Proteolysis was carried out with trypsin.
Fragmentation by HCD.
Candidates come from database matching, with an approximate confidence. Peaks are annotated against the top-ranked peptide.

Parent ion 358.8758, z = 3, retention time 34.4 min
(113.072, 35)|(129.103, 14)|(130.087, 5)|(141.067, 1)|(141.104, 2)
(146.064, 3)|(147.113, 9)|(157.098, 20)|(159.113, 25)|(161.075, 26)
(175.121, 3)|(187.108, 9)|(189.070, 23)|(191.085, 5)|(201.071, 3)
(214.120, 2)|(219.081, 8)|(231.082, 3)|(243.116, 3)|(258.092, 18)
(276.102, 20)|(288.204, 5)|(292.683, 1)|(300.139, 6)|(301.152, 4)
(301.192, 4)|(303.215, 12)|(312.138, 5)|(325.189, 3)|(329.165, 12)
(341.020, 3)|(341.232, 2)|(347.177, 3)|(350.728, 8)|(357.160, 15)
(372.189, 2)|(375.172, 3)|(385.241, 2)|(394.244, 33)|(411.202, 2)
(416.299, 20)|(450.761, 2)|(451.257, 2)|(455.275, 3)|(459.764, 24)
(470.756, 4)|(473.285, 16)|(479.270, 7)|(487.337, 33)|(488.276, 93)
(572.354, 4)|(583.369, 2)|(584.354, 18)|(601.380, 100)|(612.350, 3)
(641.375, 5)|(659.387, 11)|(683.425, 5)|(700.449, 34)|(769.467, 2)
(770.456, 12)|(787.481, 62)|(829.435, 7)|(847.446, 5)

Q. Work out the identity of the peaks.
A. 601.380: y5; 488.276: y9²⁺; 787.481: y7; 700.449: y6; 394.244: y7²⁺; 487.337: y4; 161.075: internal GM-CO; 159.113: internal SV-CO; 459.764: y8²⁺; 189.070: internal GM; 416.299: y3; 157.098: b2; 276.102: internal GMS; 584.354: y5-NH3; 258.092: internal GMS-H2O; 357.160: b4-H2O; 129.103: a2; 303.215: y2; 770.456: y7-NH3; 147.113: y1; 187.108: internal SV; 219.081: internal MS; 350.728: y6²⁺; 479.270: y9-H2O²⁺; 130.087: y1-NH3; 191.085: internal MS-CO; 683.425: y6-NH3; 301.192: y5²⁺; 301.152: internal SVN; 347.177: a4; 455.275: internal NALR; 375.172: b4; 201.071: internal MS-H2O; 451.257: y8-NH3²⁺; 214.120: internal VN; 385.241: y7-H2O²⁺; 769.467: y7-H2O; 341.232: internal ALR; 372.189: internal SVNA; 450.761: y8-H2O²⁺; 292.683: y5-NH3²⁺

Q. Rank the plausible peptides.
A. VGMSVNALRK
Match confidence: almost certain, 99%

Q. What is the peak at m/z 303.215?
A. Identity of m/z 303.215: y2 - the last 2 residues (RK), charge 1+.

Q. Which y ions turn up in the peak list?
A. y1, y2, y3, y4, y5, y6, y7, y8 and y9.

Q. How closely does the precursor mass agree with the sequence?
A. We calculate m/z 358.8745, so the error is +3.7 ppm.